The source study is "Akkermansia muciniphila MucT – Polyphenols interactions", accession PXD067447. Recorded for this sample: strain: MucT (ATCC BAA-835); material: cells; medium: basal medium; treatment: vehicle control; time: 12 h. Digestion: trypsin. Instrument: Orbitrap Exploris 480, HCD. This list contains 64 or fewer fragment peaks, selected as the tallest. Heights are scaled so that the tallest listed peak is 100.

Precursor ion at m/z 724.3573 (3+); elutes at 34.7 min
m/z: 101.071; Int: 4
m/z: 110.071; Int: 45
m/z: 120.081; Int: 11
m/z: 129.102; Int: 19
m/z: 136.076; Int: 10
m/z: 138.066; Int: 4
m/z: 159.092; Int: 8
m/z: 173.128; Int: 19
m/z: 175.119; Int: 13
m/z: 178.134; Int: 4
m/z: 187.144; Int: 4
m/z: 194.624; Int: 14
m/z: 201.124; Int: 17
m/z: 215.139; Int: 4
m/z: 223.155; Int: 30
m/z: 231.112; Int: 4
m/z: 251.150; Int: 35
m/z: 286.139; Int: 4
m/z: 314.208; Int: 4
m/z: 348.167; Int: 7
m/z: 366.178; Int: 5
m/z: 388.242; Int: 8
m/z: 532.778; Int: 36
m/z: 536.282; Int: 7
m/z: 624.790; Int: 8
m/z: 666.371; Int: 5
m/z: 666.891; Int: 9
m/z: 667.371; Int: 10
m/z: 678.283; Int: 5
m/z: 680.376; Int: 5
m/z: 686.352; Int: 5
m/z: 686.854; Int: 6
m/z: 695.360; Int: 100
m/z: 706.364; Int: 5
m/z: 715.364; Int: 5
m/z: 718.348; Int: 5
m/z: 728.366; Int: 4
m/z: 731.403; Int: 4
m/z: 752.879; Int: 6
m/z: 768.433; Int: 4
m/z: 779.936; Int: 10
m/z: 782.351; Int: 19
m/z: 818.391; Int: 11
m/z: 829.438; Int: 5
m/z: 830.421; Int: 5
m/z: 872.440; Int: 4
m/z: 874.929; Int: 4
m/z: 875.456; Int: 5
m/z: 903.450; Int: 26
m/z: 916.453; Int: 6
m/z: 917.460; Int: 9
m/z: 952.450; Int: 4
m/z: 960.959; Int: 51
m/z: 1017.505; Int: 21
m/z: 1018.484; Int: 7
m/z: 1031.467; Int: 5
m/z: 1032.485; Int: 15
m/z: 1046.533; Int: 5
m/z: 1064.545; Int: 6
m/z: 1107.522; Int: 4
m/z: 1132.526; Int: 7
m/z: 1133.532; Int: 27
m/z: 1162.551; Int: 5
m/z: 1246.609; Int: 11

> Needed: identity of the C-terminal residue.
R (arginine).

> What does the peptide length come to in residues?
It has 19 residues.

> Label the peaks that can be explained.
110.071  H immonium
136.076  Y immonium
175.119  y1
194.624  y3^2
223.155  a2
251.150  b2
286.139  internal LDG
348.167  b3-18
366.178  b3
388.242  y3
532.778  y9^2
536.282  b5
686.352  y12-18^2
686.854  y12-17^2
695.360  y12^2
718.348  parent-18^3
728.366  y6-17
752.879  y13^2
782.351  b7
818.391  y14^2
874.929  y15^2
903.450  y16^2
952.450  y17-17^2
960.959  y17^2
1017.505  y18^2
1046.533  y9-18
1064.545  y9
1107.522  b10
1162.551  y10-17

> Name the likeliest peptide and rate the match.
HLDGLMDPLDGYVEIDGRR 99%

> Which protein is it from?
ABC transporter related (Amuc_0160, B2ULW0), residues 49 to 67.

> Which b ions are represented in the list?
b2, b3, b5, b7 and b10.